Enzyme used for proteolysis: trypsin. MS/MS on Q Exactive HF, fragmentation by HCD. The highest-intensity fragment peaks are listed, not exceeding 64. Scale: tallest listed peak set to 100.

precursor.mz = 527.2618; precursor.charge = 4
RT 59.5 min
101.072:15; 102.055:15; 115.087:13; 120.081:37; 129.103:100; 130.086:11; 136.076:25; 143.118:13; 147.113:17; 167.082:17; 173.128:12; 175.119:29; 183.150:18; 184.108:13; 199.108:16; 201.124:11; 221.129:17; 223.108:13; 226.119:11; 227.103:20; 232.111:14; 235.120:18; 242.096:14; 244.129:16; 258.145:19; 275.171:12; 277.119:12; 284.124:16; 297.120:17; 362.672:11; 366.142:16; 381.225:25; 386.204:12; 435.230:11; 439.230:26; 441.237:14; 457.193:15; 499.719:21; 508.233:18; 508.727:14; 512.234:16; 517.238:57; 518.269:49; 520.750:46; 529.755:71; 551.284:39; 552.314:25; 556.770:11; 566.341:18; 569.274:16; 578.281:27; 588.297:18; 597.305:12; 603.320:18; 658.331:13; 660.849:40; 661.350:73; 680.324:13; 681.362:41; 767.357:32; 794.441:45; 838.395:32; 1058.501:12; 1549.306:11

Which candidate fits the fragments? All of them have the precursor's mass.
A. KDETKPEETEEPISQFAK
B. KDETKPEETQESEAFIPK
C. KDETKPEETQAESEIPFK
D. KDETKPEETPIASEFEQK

D fits best. In terms of matched b and y ions, the counts are 4 for A, 4 for B, 4 for C and 10 for D.

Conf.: 0.99
Fragment ions: 147.113: y1; 275.171: y2; 551.284: y4; 680.324: y5; 767.357: y6; 838.395: y7; 244.129: b2; 1058.501: b9; 529.755: b9++; 578.281: b10++; 129.103: y1-H2O; 130.086: y1-NH3; 258.145: y2-NH3; 386.204: y3-H2O; 226.119: b2-H2O; 227.103: b2-NH3; 457.193: b4-NH3; 681.362: b6-H2O; 520.750: b9-H2O++; 569.274: b10-H2O++; 441.237: int ETPI; 101.072: imm(Q); 102.055: imm(E); 120.081: imm(F)